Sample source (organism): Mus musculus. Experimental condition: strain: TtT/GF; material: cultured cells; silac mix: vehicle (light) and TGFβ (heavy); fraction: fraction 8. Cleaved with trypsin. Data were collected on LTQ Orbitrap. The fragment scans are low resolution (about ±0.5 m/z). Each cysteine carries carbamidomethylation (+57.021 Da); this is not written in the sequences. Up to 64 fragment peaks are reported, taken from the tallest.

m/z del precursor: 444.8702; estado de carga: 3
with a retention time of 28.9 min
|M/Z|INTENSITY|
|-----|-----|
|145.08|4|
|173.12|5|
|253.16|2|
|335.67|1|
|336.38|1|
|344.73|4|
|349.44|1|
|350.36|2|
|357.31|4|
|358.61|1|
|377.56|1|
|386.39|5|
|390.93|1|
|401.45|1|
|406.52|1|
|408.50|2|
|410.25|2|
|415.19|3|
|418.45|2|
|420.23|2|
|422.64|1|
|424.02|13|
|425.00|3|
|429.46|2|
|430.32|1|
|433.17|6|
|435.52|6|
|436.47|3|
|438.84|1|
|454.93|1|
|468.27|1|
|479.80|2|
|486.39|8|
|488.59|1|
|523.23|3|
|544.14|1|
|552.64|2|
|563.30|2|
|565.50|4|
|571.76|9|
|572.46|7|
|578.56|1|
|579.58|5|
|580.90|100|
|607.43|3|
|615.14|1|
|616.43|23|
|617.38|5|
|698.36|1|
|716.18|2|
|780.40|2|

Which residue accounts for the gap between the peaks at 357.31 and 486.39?
The gap equals 129.08 and corresponds to glutamate (E), which has a residue mass of 129.04.

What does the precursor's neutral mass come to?
(m/z − 1.00728) × 3 = 1331.589 Da.

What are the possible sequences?
TADHQYMEGFK[+6.0201]
Assignment confidence: high, 99%

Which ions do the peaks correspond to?
y3 = 357.31, y4 = 486.39, y6 = 780.40, y8(2+) = 523.23, y9(2+) = 580.90, y10(2+) = 616.43, b2 = 173.12, b6 = 716.18, b7(2+) = 424.02, y9-H2O(2+) = 571.76, y10-H2O(2+) = 607.43, b7-H2O(2+) = 415.19, a2 = 145.08

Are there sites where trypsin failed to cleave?
Missed cleavages: none.

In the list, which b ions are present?
b2, b6 and b7.

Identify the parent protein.
Hsp90 co-chaperone Cdc37 (Cdc37, Q61081), residues 244 to 254.

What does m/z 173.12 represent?
The peak at m/z 173.12 is b2: the first 2 residues (TA), charge 1+.